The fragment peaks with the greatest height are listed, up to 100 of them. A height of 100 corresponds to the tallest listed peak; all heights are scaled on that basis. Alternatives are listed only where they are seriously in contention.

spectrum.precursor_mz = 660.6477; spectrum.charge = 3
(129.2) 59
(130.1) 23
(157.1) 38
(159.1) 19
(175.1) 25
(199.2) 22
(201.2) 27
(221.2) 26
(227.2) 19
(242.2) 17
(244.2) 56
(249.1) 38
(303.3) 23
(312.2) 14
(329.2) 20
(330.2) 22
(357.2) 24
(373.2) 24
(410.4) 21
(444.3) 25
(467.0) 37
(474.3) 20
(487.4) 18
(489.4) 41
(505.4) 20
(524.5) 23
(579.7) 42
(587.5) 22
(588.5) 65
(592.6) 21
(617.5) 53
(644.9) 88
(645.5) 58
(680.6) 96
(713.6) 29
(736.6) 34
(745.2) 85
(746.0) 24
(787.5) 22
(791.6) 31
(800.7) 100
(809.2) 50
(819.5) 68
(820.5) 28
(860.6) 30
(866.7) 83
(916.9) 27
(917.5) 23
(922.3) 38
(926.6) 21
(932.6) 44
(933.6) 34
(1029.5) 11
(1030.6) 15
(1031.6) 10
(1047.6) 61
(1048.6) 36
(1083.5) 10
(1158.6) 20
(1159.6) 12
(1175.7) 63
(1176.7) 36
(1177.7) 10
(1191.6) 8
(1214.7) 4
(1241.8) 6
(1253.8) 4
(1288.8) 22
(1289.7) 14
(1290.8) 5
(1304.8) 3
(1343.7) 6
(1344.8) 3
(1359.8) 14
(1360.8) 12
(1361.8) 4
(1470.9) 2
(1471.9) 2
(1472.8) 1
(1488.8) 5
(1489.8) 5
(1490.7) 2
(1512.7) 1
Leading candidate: TVM(ox)DEGPQVFAPLSEESK (prob. 90%)
Molecular formula: C85H134N20O32S; Precursor error: +1.0 ppm; Matched intensity: 21%; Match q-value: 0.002; Protein: Centromere/kinetochore protein zw10 homolog (ZW10, O43264); Location: 688-705; Order not fixed by the main ion series: T1-V2, M3-V9, L13-S14, E16-S17
Fragment assignments: b12 2+ (644.9); b14 2+ (745.2); y1-H2O (129.2); b15 2+ (809.2); y8 (860.6); b2 (201.2); b17 2+ (917.5); b12 (1288.8); b3-H2O (330.2); b11-H2O 2+ (587.5); y4-H2O (474.3); b9 2+ (487.4); b12 isotope (1289.7); b11 (1191.6); b14 (1488.8); b14 isotope (1489.8)

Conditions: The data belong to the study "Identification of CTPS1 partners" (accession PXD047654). organism=Homo sapiens. Cleavage enzyme: trypsin. Instrument: Orbitrap Fusion; fragmentation: HCD. The fragment scans are low resolution (about ±0.5 m/z).